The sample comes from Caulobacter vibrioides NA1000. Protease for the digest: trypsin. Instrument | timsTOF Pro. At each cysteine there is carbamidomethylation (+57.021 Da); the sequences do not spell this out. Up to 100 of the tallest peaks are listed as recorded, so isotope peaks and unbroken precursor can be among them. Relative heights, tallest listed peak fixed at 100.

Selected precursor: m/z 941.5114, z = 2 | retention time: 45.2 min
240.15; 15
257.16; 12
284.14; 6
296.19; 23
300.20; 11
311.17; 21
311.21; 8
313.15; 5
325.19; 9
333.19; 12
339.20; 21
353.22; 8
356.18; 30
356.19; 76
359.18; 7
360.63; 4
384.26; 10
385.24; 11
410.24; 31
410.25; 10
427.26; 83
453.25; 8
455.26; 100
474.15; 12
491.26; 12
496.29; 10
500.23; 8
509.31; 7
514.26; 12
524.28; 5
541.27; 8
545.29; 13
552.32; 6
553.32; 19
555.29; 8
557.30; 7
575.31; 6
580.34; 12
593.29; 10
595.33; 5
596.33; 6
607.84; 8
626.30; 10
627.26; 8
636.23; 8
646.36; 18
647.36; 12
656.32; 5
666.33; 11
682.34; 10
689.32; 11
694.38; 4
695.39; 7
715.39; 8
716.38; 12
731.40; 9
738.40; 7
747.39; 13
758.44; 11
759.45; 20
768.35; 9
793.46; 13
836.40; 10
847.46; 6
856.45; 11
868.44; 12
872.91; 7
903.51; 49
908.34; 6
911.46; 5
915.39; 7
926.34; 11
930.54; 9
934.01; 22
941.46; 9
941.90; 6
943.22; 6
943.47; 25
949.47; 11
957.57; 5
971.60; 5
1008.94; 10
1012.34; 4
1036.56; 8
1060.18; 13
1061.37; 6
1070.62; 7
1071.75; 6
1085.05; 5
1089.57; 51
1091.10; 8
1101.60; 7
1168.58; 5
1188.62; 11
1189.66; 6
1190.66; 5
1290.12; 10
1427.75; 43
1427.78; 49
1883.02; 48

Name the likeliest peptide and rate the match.
AVAGGVPAAVWGVTAELSAR - very high

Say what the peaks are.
{"311.17": "internal GGVP", "325.19": "internal GVPA", "333.19": "y3", "339.20": "internal VPAA", "356.19": "b5", "427.26": "a6", "455.26": "b6", "545.29": "y10++", "552.32": "b7", "557.30": "y5-H2O", "575.31": "y5", "646.36": "y6", "647.36": "y6 13C", "694.38": "b9", "747.39": "y7", "793.46": "b10", "847.46": "y18-H2O++", "856.45": "y18++", "903.51": "y9", "1036.56": "b12", "1089.57": "y10", "1188.62": "y11", "1427.75": "y14"}